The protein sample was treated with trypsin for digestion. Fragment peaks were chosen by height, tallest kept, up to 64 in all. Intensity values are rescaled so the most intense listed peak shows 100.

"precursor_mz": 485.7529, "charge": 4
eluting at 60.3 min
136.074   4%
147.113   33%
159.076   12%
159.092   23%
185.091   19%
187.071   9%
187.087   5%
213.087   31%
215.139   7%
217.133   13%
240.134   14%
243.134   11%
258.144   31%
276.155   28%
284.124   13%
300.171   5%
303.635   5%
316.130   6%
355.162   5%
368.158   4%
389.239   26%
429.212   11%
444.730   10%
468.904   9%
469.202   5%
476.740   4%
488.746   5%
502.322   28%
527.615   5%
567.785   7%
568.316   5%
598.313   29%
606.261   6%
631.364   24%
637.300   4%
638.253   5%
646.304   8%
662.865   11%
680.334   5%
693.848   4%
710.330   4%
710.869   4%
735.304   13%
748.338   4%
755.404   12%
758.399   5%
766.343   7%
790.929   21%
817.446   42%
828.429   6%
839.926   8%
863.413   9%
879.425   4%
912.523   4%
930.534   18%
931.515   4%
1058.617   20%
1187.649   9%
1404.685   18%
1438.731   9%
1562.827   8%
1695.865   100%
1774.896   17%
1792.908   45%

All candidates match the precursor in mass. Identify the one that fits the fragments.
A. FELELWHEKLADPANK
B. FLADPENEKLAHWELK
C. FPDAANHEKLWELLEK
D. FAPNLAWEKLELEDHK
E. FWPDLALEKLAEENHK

C, peptide FPDAANHEKLWELLEK. Matched b and y ions per candidate: 3 for A, 4 for B, 16 for C, 3 for D and 4 for E.

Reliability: almost certain
Ion assignments:
* 147.113 = y(1)
* 276.155 = y(2)
* 389.239 = y(3)
* 502.322 = y(4)
* 631.364 = y(5)
* 817.446 = y(6)
* 930.534 = y(7)
* 1058.617 = y(8)
* 1187.649 = y(9)
* 662.865 = y(10) 2+
* 755.404 = y(12) 2+
* 790.929 = y(13) 2+
* 527.615 = y(13) 3+
* 1695.865 = y(14)
* 1792.908 = y(15)
* 598.313 = y(15) 3+
* 258.144 = y(2)-H2O
* 912.523 = y(7)-H2O
* 710.869 = y(11)-H2O 2+
* 1562.827 = y(13)-H2O
* 839.926 = y(14)-NH3 2+
* 1774.896 = y(15)-H2O
* 368.158 = b(7)-H2O 2+
* 646.304 = b(11)-H2O 2+
* 217.133 = a(2)
* 159.076 = DA-CO internal
* 185.091 = PD-CO internal
* 187.071 = DA internal
* 213.087 = PD internal
* 215.139 = EL-CO internal
* 243.134 = EL internal
* 284.124 = PDA internal
* 300.171 = LW internal
* 316.130 = WE internal
* 355.162 = PDAA internal
* 429.212 = LWE internal
* 469.202 = PDAAN internal
* 606.261 = PDAANH internal
* 159.092 = imm W